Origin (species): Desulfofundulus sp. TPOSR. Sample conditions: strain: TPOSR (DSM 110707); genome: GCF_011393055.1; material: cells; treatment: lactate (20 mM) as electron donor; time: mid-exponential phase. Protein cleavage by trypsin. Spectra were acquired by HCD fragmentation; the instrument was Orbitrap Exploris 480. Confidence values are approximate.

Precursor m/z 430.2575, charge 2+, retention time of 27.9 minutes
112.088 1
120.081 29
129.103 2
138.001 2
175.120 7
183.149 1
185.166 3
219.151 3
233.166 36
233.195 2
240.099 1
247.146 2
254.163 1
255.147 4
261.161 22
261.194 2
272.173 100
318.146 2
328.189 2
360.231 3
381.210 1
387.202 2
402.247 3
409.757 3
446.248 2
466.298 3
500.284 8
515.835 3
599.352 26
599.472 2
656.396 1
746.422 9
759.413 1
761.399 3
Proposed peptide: LFVIDPR
Confidence in the match: secure
Alternative assignments: none found
Modifications: none
Error: +4.8 ppm
Matched intensity: 88%
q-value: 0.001
Measured neutral mass: 858.500 Da
Cleavage: one end was not made by the enzyme
Interpreted peaks:
ion	m/z
y1	175.120
y2	272.173
y3	387.202
y4	500.284
y5	599.352
y6	746.422
b2	261.161
b3	360.231
y2-H2O	254.163
y2-NH3	255.147
a2	233.166
int. FV-CO	219.151
int. FV	247.146
int. VID	328.189
immonium R-NH3	112.088
immonium F	120.081